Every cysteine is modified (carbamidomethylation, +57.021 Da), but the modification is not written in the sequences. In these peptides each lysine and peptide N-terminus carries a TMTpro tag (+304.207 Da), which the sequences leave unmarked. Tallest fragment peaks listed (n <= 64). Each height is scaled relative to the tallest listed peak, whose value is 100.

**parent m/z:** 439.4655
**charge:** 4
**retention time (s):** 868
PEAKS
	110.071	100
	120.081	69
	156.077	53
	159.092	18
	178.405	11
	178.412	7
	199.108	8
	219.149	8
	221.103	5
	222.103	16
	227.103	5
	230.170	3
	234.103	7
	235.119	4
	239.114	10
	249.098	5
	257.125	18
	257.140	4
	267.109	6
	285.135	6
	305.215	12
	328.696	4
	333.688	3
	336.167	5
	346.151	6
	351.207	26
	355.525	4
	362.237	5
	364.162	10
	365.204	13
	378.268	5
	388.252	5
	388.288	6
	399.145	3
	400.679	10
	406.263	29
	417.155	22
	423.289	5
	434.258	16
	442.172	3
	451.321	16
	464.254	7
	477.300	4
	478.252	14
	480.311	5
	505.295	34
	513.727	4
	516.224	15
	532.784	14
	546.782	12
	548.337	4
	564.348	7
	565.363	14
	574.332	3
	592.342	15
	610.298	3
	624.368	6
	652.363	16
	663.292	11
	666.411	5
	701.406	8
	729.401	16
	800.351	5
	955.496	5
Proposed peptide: TWHPEHFVCTH
P(correct): 99%
Modifications: only the fixed ones
Elemental formula: C74[13C]7H112N20[15N]2O20S
Theoretical neutral mass: 1753.8319 Da
Precursor mass error: +0.5 ppm
Share of listed intensity explained: 67%
Bonds covered: 9 of 10
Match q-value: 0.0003
Source protein: Paxillin (PXN, P49023)
Residues whose order the peaks leave open: P4-E5
Ions assigned: Imm-H at 110.07; Imm-F at 120.08; y1 at 156.08; Imm-W at 159.09; int(PE-CO) at 199.11; int(PE) at 227.10; int(HP) at 235.12; y2-H2O at 239.11; int(EH-H2O) at 249.10; y2 at 257.13; int(HF-CO) at 257.14; int(EH) at 267.11; int(HF) at 285.14; tag ion at 305.22; int(HPE-H2O) at 346.15; int(HPE) at 364.16; b3++ at 365.20; a1 at 378.27; y3-H2O at 399.15; y6++ at 400.68; b1 at 406.26; y3 at 417.16; b5++ at 478.25; y8++ at 513.73; y4 at 516.22; b6++ at 546.78; a2 at 564.35; b2-H2O at 574.33; b2 at 592.34; int(PEHFV) at 610.30; y5 at 663.29; a3 at 701.41; b3 at 729.40; y6 at 800.35; b5 at 955.50

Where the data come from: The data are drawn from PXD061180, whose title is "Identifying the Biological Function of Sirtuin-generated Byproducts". The sample derives from Homo sapiens. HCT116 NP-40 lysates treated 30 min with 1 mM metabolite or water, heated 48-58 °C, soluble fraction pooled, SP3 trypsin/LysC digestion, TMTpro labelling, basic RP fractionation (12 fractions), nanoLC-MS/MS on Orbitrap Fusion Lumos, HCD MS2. The sample: strain: HCT116; material: cell lysate; extract: soluble fraction after 48-58 °C heat gradient; multiplexed treatments: water control, O-acetyl-ADP-ribose, ADP-ribose, nicotinamide, NAD, AMP (1 mM each). The protease here was trypsin. The mass spectrometer used was Orbitrap Fusion Lumos, with HCD as the fragmentation method.